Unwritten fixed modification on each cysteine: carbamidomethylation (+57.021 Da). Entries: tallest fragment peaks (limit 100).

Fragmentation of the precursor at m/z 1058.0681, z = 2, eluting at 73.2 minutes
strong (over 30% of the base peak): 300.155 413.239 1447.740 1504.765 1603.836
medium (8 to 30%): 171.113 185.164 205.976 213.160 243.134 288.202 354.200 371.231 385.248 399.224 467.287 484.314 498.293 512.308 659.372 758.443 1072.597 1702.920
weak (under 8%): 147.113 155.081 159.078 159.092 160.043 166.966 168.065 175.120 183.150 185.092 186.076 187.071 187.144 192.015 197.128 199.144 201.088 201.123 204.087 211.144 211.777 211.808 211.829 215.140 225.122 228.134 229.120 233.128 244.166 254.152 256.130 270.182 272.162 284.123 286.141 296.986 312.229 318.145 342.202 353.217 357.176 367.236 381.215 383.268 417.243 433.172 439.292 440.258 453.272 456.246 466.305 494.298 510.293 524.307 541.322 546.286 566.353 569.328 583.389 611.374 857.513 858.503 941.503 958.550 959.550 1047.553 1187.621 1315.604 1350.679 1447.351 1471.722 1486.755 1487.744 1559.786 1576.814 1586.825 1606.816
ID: LGELVVGPYDNTVVLEELR, probability 99%
Modified residues: none | Mass error: -2.0 ppm | Bonds covered: 17 of 18 | From protein: Collagen alpha-1(XII) chain (COL12A1, Q99715) | Residues: 1130-1148 | Order taken from the database: L1-G2
Ions assigned: 155.081 is int. GP, 171.113 is b2, 175.120 is y1, 185.164 is int. LV-CO, 187.071 is int. GE, 199.144 is int. VV, 201.123 is int. TV, 213.160 is int. LV, 215.140 is int. EL-CO, 225.122 is int. EL-H2O, 243.134 is int. EL, 254.152 is int. VGP, 272.162 is a3, 288.202 is y2, 300.155 is b3, 312.229 is int. LVV, 318.145 is int. GPY, 342.202 is int. ELV, 353.217 is int. VVGP, 399.224 is int. GELV, 413.239 is b4, 417.243 is y3, 433.172 is int. GPYD, 484.314 is a5, 494.298 is b5-H2O, 512.308 is b5, 546.286 is y4, 611.374 is b6, 659.372 is y5, 758.443 is y6, 857.513 is y7, 958.550 is y8, 959.550 is y8 iso1, 1072.597 is y9, 1187.621 is y10, 1350.679 is y11, 1447.740 is y12, 1486.755 is y13-H2O, 1487.744 is y13-NH3, 1504.765 is y13, 1586.825 is y14-NH3, 1603.836 is y14, 1702.920 is y15

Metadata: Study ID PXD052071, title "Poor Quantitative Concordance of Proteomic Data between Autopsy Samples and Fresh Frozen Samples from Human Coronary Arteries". The sample derives from Homo sapiens. Conditions of this sample: material: left anterior descending coronary artery, proximal segment. Digestion protease: trypsin. Instrument used: Q Exactive HF. Fragmentation used: HCD.